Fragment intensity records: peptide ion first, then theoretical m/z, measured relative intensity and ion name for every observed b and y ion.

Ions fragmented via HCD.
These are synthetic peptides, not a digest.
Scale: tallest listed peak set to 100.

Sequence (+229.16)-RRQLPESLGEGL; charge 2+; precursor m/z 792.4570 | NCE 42
{132.102, 63} (y(1))
{189.123, 94} (y(2))
{375.187, 11} (y(4))
{386.271, 38} (b(1))
{505.309, 100} (b(6)^2)
{542.372, 19} (b(2))
{548.825, 32} (b(7)^2)
{605.367, 14} (b(8)^2)
{633.878, 19} (b(9)^2)
{670.431, 8} (b(3))
{698.399, 33} (b(10)^2)
{726.910, 29} (b(11)^2)
{801.399, 17} (y(8))
{1009.610, 8} (b(6))
{1198.643, 11} (y(11))

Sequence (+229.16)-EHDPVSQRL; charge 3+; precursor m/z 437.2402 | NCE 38
{132.102, 4} (y(1))
{248.639, 72} (b(2)^2)
{288.203, 6} (y(2))
{306.153, 72} (b(3)^2)
{350.211, 7} (y(6)^2)
{354.679, 6} (b(4)^2)
{359.213, 100} (b(1))
{416.262, 8} (y(3))
{496.272, 42} (b(2))
{503.294, 99} (y(4))
{602.362, 39} (y(5))
{611.299, 79} (b(3))
{699.415, 45} (y(6))
{708.351, 2} (b(4))

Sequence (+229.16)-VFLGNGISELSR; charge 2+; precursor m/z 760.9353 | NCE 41
{175.119, 59} (y(1))
{262.151, 12} (y(2))
{329.239, 100} (b(1))
{375.235, 36} (y(3))
{476.307, 66} (b(2))
{504.278, 7} (y(4))
{589.391, 33} (b(3))
{591.310, 11} (y(5))
{646.413, 22} (b(4))
{704.394, 5} (y(6))
{760.456, 24} (b(5))
{817.477, 56} (b(6))
{875.458, 9} (y(8))
{930.561, 12} (b(7))
{932.480, 36} (y(9))
{1017.593, 9} (b(8))
{1045.564, 23} (y(10))
{1146.636, 10} (b(9))
{1192.632, 49} (y(11))
{1259.720, 2} (b(10))

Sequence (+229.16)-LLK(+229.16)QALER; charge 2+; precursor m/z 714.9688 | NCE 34
{175.119, 100} (y(1))
{304.162, 9} (y(2))
{343.254, 59} (b(1))
{417.246, 6} (y(3))
{456.338, 31} (b(2))
{471.331, 28} (b(4)^2)
{488.283, 18} (y(4))
{506.850, 29} (b(5)^2)
{543.845, 7} (y(7)^2)
{563.392, 21} (b(6)^2)
{616.341, 11} (y(5))
{627.913, 27} (b(7)^2)
{813.596, 18} (b(3))
{941.655, 22} (b(4))
{973.599, 21} (y(6))
{1012.692, 14} (b(5))
{1086.683, 27} (y(7))
{1125.776, 12} (b(6))